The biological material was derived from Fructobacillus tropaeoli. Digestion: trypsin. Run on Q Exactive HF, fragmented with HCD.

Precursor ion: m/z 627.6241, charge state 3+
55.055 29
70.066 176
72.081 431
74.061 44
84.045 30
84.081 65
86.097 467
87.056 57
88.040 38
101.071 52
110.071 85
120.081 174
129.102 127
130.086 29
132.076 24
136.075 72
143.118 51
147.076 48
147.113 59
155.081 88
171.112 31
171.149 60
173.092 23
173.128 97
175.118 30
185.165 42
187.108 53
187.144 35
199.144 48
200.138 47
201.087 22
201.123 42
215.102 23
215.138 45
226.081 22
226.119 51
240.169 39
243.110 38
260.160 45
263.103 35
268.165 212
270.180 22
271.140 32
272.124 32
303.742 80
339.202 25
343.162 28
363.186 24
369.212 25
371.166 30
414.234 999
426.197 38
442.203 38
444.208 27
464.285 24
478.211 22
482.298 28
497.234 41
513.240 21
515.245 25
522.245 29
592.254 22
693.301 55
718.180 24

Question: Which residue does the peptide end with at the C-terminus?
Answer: Lysine, written K.

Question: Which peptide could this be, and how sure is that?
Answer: NQQAANFDVSITNDTDK
Reliability: secure

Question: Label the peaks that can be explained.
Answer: imm(V) at 72.081, y1 2+ at 74.061, imm(Q-NH3) at 84.045, imm(K-NH3) at 84.081, imm(L/I) at 86.097, a1 at 87.056, imm(D) at 88.040, imm(Q) at 101.071, imm(F) at 120.081, y1-H2O at 129.102, y1-NH3 at 130.086, y1 at 147.113, y3-H2O 2+ at 173.092, b2-NH3 at 226.081, b2 at 243.110, internal QAA at 271.140, y3 at 363.186, b3 at 371.166, b4 at 442.203, internal ITND at 444.208, y4 at 478.211, b5 at 513.240, y5 at 592.254, y6 at 693.301

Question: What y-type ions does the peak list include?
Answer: y1, y3, y4, y5 and y6.